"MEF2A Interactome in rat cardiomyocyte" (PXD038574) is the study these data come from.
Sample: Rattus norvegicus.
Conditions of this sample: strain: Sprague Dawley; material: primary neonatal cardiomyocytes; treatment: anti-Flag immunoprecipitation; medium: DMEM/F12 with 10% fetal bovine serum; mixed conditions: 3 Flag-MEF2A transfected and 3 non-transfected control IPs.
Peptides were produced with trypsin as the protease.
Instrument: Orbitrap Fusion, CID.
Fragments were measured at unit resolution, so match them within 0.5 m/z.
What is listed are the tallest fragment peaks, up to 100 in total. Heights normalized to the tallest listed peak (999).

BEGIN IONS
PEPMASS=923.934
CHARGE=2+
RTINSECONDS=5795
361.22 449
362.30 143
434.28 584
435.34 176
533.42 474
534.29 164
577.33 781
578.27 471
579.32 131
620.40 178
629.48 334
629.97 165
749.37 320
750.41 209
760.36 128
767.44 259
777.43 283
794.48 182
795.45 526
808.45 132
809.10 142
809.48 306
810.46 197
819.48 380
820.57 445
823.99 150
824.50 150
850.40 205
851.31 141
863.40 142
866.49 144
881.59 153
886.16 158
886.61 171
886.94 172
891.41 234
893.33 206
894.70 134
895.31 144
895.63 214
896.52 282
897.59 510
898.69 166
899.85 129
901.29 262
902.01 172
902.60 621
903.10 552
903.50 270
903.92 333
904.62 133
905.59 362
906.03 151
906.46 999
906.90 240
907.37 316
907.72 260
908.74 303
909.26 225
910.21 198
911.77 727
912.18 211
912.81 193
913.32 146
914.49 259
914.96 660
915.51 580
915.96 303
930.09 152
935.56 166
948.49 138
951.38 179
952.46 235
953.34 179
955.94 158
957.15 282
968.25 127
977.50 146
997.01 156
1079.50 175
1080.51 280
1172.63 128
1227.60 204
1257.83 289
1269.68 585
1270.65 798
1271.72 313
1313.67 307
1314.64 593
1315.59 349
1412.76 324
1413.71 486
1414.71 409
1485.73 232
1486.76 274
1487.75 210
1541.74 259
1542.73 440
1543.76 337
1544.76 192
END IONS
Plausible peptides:
* (itraq8)-EVSFQ(deam)TTGDSEWR (35%)
Precursor neutral mass: 1845.853 Da
Matched peaks:
361.22,y2
362.30,y2+i
434.28,b1
435.34,b1+i
533.42,b2
534.29,b2+i
577.33,y4
620.40,b3
749.37,y6
767.44,b4
850.40,y7
851.31,y7+i
896.52,b5
914.96,p-H2O^2
951.38,y8
1080.51,y9
1227.60,y10
1270.65,b9
1271.72,b9+i
1314.64,y11
1315.59,y11+i
1413.71,y12
1414.71,y12+i
1486.76,b11
1487.75,b11+i